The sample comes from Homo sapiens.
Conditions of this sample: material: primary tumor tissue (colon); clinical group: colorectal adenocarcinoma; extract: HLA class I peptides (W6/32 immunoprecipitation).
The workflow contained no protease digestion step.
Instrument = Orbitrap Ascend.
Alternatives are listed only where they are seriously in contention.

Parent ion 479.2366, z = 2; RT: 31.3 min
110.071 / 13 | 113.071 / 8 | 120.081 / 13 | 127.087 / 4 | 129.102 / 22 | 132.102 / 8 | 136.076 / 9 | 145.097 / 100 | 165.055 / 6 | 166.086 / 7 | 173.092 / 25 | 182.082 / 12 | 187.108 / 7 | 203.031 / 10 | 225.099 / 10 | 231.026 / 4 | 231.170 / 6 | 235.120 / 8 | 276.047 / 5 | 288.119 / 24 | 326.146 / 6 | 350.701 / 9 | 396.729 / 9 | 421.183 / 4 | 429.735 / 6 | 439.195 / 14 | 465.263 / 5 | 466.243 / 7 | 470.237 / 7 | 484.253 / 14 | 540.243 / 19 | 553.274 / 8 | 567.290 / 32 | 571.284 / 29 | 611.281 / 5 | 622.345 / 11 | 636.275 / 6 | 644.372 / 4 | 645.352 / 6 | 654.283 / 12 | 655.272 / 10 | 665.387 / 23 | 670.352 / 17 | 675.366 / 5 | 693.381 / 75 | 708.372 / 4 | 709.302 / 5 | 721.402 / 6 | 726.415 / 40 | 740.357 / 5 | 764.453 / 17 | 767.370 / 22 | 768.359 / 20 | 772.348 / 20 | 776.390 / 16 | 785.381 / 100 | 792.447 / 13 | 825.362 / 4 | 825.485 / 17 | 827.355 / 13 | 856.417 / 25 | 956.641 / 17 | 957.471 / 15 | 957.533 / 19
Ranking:
- TADVSHTNL | high, 99%
Formula: C39H64N12O16
Theoretical neutral mass: 956.4563 Da
Precursor error: +2.4 ppm
Bonds covered: 7 of 8
Protein match: Late secretory pathway protein AVL9 homolog (AVL9, Q8NBF6)
Position in protein: 266-274
Organism: Homo sapiens
Observed mass: 956.459 Da
Stretches of unproven order: T7-N8
Fragment assignments:
110.071 / 13 (H immonium) | 113.071 / 8 (unassigned) | 120.081 / 13 (unassigned) | 127.087 / 4 (unassigned) | 129.102 / 22 (unassigned) | 132.102 / 8 (y(1)) | 136.076 / 9 (unassigned) | 145.097 / 100 (a(2)) | 165.055 / 6 (unassigned) | 166.086 / 7 (unassigned) | 173.092 / 25 (b(2)) | 182.082 / 12 (unassigned) | 187.108 / 7 (int VS) | 203.031 / 10 (unassigned) | 225.099 / 10 (int SH) | 231.026 / 4 (unassigned) | 231.170 / 6 (unassigned) | 235.120 / 8 (unassigned) | 276.047 / 5 (unassigned) | 288.119 / 24 (b(3)) | 326.146 / 6 (int SHT) | 350.701 / 9 (unassigned) | 396.729 / 9 (unassigned) | 421.183 / 4 (unassigned) | 429.735 / 6 (unassigned) | 439.195 / 14 (int DVSH) | 465.263 / 5 (unassigned) | 466.243 / 7 (y(4)-H2O) | 470.237 / 7 (unassigned) | 484.253 / 14 (y(4)) | 540.243 / 19 (unassigned) | 553.274 / 8 (y(5)-H2O) | 567.290 / 32 (unassigned) | 571.284 / 29 (y(5)) | 611.281 / 5 (b(6)) | 622.345 / 11 (unassigned) | 636.275 / 6 (unassigned) | 644.372 / 4 (unassigned) | 645.352 / 6 (unassigned) | 654.283 / 12 (unassigned) | 655.272 / 10 (unassigned) | 665.387 / 23 (unassigned) | 670.352 / 17 (y(6)) | 675.366 / 5 (unassigned) | 693.381 / 75 (unassigned) | 708.372 / 4 (unassigned) | 709.302 / 5 (unassigned) | 721.402 / 6 (unassigned) | 726.415 / 40 (unassigned) | 740.357 / 5 (unassigned) | 764.453 / 17 (unassigned) | 767.370 / 22 (y(7)-H2O) | 768.359 / 20 (y(7)-NH3) | 772.348 / 20 (unassigned) | 776.390 / 16 (unassigned) | 785.381 / 100 (y(7)) | 792.447 / 13 (unassigned) | 825.362 / 4 (unassigned) | 825.485 / 17 (unassigned) | 827.355 / 13 (unassigned) | 856.417 / 25 (y(8)) | 956.641 / 17 (unassigned) | 957.471 / 15 (p) | 957.533 / 19 (unassigned)